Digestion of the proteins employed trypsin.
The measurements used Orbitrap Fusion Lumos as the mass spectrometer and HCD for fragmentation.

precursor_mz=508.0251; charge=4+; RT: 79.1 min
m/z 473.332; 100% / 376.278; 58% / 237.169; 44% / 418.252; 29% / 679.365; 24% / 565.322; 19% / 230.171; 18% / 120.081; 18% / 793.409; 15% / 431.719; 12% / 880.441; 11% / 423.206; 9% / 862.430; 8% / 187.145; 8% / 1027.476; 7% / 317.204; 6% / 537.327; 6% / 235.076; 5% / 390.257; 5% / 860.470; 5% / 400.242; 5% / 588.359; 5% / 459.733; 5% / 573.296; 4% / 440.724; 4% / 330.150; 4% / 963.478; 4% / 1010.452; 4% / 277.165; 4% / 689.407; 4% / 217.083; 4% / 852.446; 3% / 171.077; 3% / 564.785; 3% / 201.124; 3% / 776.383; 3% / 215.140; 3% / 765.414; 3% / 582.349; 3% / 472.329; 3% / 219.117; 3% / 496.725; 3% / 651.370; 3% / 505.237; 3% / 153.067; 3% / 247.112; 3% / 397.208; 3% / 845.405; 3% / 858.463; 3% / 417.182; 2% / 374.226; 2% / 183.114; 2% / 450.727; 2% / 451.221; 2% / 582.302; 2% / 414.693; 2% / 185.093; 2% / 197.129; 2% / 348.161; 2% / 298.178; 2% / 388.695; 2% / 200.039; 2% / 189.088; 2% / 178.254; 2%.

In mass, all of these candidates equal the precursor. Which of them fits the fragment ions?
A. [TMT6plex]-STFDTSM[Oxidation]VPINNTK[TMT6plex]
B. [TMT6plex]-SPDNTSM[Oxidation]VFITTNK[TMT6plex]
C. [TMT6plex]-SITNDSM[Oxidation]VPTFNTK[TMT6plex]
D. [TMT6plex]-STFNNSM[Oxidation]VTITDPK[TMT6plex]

Final answer: D, [TMT6plex]-STFNNSM[Oxidation]VTITDPK[TMT6plex]. How many b and y ions match? 4 for A, 2 for B, 2 for C and 12 for D.

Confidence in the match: 99%
Explained peaks: imm. F = 120.08, int VT-H2O = 183.11, int TI-CO = 187.15, int TD-CO = 189.09, int TI-H2O = 197.13, int VT = 201.12, int TI = 215.14, int TD = 217.08, int M[Oxidation]V-CO = 219.12, cleaved tag = 230.17, int SM[Oxidation] = 235.08, y2++ = 237.17, int M[Oxidation]V = 247.11, b1 = 317.20, int M[Oxidation]VT-H2O = 330.15, int M[Oxidation]VT = 348.16, y1 = 376.28, a2 = 390.26, b2-H2O = 400.24, b2 = 418.25, y2 = 473.33, a3 = 537.33, b3 = 565.32, y3 = 588.36, a4 = 651.37, b4 = 679.37, y4 = 689.41, a5 = 765.41, b5-NH3 = 776.38, b5 = 793.41, a6 = 852.45, b6-H2O = 862.43, b6 = 880.44, b7-CH4SO = 963.48, b7-NH3 = 1010.45, b7 = 1027.48